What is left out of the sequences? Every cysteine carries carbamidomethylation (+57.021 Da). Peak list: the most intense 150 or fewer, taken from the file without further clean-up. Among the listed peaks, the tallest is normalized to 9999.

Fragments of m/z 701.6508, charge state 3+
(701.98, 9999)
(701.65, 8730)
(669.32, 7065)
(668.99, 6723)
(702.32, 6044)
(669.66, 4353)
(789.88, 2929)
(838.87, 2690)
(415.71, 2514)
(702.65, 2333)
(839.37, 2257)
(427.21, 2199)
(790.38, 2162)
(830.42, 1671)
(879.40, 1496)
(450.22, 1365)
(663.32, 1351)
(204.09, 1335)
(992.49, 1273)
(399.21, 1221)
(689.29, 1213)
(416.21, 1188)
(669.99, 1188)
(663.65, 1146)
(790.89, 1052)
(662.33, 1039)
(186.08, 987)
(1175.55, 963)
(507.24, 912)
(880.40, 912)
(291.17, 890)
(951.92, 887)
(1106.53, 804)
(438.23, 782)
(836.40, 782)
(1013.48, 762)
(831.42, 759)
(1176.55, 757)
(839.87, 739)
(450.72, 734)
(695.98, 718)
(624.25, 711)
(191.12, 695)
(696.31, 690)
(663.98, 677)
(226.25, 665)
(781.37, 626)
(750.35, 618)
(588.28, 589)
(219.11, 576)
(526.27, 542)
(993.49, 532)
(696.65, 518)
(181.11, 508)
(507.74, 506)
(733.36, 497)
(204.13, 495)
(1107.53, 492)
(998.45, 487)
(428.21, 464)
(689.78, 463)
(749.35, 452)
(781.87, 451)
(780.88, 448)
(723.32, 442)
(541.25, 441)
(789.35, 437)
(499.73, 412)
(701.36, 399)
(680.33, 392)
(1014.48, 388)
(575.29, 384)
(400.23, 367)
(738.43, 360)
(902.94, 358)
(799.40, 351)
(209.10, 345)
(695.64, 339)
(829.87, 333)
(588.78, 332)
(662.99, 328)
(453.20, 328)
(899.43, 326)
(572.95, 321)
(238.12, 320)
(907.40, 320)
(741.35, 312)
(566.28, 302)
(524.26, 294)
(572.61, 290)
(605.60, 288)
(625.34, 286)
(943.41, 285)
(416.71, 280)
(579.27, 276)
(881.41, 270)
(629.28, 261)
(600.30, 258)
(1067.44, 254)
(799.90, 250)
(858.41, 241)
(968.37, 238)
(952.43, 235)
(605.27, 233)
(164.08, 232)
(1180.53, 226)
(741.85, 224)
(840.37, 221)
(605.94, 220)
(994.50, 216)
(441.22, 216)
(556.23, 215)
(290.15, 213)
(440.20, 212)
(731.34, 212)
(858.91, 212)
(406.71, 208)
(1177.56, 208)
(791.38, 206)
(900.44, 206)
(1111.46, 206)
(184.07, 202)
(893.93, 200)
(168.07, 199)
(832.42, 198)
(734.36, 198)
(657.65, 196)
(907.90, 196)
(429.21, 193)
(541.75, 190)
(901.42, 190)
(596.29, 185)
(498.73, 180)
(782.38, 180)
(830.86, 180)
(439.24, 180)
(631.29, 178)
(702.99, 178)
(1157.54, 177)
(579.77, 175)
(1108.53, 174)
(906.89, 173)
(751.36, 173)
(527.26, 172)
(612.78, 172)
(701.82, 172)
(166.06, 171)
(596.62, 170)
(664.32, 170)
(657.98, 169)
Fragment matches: y2 204.13 | y3 291.17 | y4 438.23 | y5 575.29 | y6 662.33 | y7 733.36 | y8 830.42 | y8^2+ 415.71 | y10 1111.46 | y10^2+ 556.23 | y11^2+ 612.78 | y15^2+ 838.87 | y16^2+ 907.40 | y16^3+ 605.27 | b2 219.11 | b3 290.15 | b4 427.21 | b5 524.26 | b7 750.35 | b8 879.40 | b8^2+ 440.20 | b9 992.49 | b10 1106.53 | b16^2+ 906.89 | y8-H2O^2+ 406.71 | y9-H3PO4 899.43 | y9-H3PO4^2+ 450.22 | y10-H3PO4 1013.48 | y10-H3PO4^2+ 507.24 | y14-H3PO4^2+ 741.35 | y15-H3PO4^2+ 789.88 | y15-H2O^2+ 829.87 | y16-H3PO4^2+ 858.41 | y17-H3PO4^2+ 893.93 | b11-H3PO4 1175.55 | b11-H3PO4^2+ 588.28 | b17-H3PO4^2+ 901.42 | a2 191.12 | a4 399.21 | parent-H3PO4^3+ 668.99 | parent-H2O^3+ 695.64 | parent-NH3^3+ 695.98 | parent^3+ 701.65 | int. AH-CO 181.11 | int. AH 209.10 | int. PPEE 453.20 | int. PPEEL 566.28 | int. PPEELN 680.33 | y8^2+ M+1 416.21 | y8^2+ M+2 416.71 | b4 M+1 428.21 | y4 M+1 439.24 | y9-H3PO4^2+ M+1 450.72 | y10-H3PO4^2+ M+1 507.74 | b11-H3PO4^2+ M+1 588.78 | y16^3+ M+1 605.60 | y16^3+ M+2 605.94 | parent-H3PO4^3+ M+1 669.32 | parent-H3PO4^3+ M+2 669.66 | parent-H3PO4^3+ M+3 669.99 | parent-NH3^3+ M+1 696.31 | parent-NH3^3+ M+2 696.65 | parent^3+ M+1 701.98 | parent^3+ M+2 702.32 | parent^3+ M+3 702.65 | y7 M+1 734.36 | y14-H3PO4^2+ M+1 741.85 | b7 M+1 751.36 | y15-H3PO4^2+ M+1 790.38 | y15-H3PO4^2+ M+2 790.89 | y8 M+1 831.42 | y8 M+2 832.42 | y15^2+ M+1 839.37 | y15^2+ M+2 839.87 | y15^2+ M+3 840.37 | y16-H3PO4^2+ M+1 858.91 | b8 M+1 880.40 | b8 M+2 881.41 | y9-H3PO4 M+1 900.44 | b9 M+1 993.49 | b9 M+2 994.50 | y10-H3PO4 M+1 1014.48 | b10 M+1 1107.53 | b10 M+2 1108.53 | b11-H3PO4 M+1 1176.55 | b11-H3PO4 M+2 1177.56
Call: AFAHPPEELNS(ph)PASHFSGK
Match probability: 99%
Other possibilities: nothing close
Modified residues: phosphorylation on S11; Molecular formula: C91H132N25O31P; Calculated mass: 2101.9259 Da; Precursor mass error: +2.2 ppm; Measured neutral mass: 2101.931 Da; Stretches of unproven order: A1-F2, P6-E7, G18-K19

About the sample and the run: The sample analysed here came from Arabidopsis thaliana. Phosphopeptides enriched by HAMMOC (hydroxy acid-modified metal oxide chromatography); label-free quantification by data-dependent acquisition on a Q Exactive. Sample conditions: strain: Col-0; genotype: wild type; material: shoot; treatment: abscisic acid (ABA); dose: 50 µM; time: 90 min; extract: phosphopeptide enrichment (HAMMOC). Enzyme: trypsin. Instrument used: Q Exactive. Fragmentation used: HCD.